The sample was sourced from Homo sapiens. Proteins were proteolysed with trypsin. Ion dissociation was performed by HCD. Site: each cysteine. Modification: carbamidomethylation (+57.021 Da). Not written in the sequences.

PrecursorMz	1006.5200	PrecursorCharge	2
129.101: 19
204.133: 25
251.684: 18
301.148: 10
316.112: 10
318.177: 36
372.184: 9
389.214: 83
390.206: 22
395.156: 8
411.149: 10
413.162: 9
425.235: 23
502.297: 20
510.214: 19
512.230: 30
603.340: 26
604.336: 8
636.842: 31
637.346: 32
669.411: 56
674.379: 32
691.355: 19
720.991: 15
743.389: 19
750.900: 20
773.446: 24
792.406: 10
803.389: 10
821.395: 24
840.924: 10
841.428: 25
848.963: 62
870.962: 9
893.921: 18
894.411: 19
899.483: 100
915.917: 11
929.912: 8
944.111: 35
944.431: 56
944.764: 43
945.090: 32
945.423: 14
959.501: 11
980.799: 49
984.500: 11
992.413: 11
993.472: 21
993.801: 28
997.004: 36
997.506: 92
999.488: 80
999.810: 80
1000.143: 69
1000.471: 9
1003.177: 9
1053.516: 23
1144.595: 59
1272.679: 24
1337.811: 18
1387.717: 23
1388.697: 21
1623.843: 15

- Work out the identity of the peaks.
  129.10 -> y1-H2O; 204.13 -> y2; 301.15 -> y3-NH3; 316.11 -> b3; 318.18 -> y3; 372.18 -> y4-NH3; 389.21 -> y4; 395.16 -> b4-H2O; 413.16 -> b4; 425.24 -> PVLD internal; 502.30 -> y5; 512.23 -> b5; 603.34 -> y6; 636.84 -> y13^2; 637.35 -> y13^2 isotope; 674.38 -> y7; 750.90 -> y15^2; 773.45 -> y8; 803.39 -> b16-H2O^2; 848.96 -> y17^2; 899.48 -> y18^2; 959.50 -> y10; 997.51 -> precursor-H2O^2; 1053.52 -> b10; 1144.60 -> y12; 1272.68 -> y13; 1387.72 -> y14; 1623.84 -> b16

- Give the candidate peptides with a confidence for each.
  (ac)-GDTPVLDKGQGEVATIANGK, probability 0.99

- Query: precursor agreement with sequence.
  With a calculated m/z of 1006.5184, the error comes to +1.6 ppm.

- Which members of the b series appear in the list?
  b3, b4, b5, b10 and b16.

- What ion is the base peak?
  m/z 899.483, ion y18^2, the last 18 residues (TPVLDKGQGEVATIANGK), charge 2+.

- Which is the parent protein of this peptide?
  C-Jun-amino-terminal kinase-interacting protein 3 (MAPK8IP3, Q9UPT6), residues 866 to 885.